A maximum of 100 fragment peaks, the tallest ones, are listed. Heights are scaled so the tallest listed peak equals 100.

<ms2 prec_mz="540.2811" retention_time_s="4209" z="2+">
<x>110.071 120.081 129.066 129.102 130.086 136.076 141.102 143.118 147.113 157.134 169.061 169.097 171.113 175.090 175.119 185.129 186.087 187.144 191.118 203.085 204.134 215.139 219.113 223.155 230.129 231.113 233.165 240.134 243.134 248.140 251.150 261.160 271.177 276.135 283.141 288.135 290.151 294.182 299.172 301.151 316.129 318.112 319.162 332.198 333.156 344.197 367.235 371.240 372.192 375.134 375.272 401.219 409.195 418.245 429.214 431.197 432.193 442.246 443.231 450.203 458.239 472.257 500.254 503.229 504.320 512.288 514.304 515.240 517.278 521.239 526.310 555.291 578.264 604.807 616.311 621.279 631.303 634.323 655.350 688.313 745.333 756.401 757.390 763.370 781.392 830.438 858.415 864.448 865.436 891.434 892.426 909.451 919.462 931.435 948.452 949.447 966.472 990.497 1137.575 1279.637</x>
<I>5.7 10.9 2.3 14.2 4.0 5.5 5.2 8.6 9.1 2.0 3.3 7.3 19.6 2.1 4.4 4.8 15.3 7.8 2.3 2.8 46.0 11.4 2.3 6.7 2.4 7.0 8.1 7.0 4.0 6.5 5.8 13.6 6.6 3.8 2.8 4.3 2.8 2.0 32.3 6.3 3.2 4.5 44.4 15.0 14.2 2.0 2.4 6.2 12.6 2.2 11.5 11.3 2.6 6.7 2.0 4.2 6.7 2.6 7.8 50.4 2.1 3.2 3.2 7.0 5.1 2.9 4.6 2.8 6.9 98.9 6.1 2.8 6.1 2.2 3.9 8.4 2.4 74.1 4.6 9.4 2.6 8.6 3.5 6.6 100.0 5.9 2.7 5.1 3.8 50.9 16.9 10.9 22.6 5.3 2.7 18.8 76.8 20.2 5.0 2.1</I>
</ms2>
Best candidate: LGQFLAMDGK
Confidence: 99%
Competing matches: none
Modifications: none; Formula: C48H78N12O14S; Error: -0.4 ppm; Matched intensity: 71%; Residues the ladder does not order: none
Peak labels: 147.113: y1 +K; 204.134: y2 +G; 319.162: y3 +D; 450.203: y4 +M; 521.239: y5 +A; 634.323: y6 +L; 781.392: y7 +F; 909.451: y8 +Q; 966.472: y9 +G; 171.113: b2 +LG; 299.172: b3 +Q; 129.102: y1-H2O; 130.086: y1-NH3; 301.151: y3-H2O; 432.193: y4-H2O; 503.229: y5-H2O; 616.311: y6-H2O; 891.434: y8-H2O; 892.426: y8-NH3; 949.447: y9-NH3; 429.214: b4-NH3; 858.415: b8-H2O; 143.118: a2; 271.177: a3; 157.134: internal-LA-CO; 175.090: internal-AM-CO; 185.129: internal-LA; 186.087: internal-GQ; 203.085: internal-AM; 233.165: internal-FL-CO; 248.140: internal-QF-CO; 261.160: internal-FL; 276.135: internal-QF; 318.112: internal-AMD; 332.198: internal-FLA; 333.156: internal-GQF; 375.134: internal-AMDG; 431.197: internal-LAMD; 120.081: Imm-F

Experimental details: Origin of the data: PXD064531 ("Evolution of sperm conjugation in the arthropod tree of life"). Experimental condition: organism: Cuerna striata; material: spermatostyles (pooled from several males); extract: SDS-PAGE gel slice, in-gel tryptic digest; fraction: gel slice 3. Protease for the digest: trypsin. Analysis was carried out on Orbitrap Fusion Lumos.